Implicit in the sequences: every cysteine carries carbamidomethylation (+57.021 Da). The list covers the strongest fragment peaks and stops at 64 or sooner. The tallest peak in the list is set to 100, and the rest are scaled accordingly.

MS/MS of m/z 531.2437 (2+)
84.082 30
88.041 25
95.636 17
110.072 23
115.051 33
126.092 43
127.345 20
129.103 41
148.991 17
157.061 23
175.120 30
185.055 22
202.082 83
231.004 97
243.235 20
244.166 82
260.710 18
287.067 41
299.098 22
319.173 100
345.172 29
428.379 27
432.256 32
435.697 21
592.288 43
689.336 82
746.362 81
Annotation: 175.120 is y1 +R | 319.173 is y3 +GS | 432.256 is y4 +L | 592.288 is y5 +C | 689.336 is y6 +P | 345.172 is y6^2+ | 746.362 is y7 +G | 202.082 is b2 +SN | 185.055 is b2-17 | 299.098 is b3-17
Suggested sequence: SNNGPCLGSR (0.99)
Elemental formula: C40H68N16O16S
Calculated mass: 1060.4720 Da
Explained intensity: 48%
Cleavages seen: 7 of 9
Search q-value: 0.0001
Source protein: Long-chain-fatty-acid--CoA ligase 1 (ACSL1, P33121)
Position in protein: 103-112
Taxon: Homo sapiens
Precursor neutral mass: 1060.473 Da
Specificity: one end was not made by the enzyme
Residues the ladder does not order: S1-N2, G8-S9

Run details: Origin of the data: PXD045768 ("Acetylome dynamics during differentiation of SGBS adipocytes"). Species of origin: Homo sapiens. Recorded for this sample: strain: SGBS; material: differentiating adipocytes (cells); treatment: adipogenic differentiation; extract: acetyl-lysine immunoaffinity enriched peptides. The protein sample was treated with trypsin for digestion. Spectra were acquired on Q Exactive HF.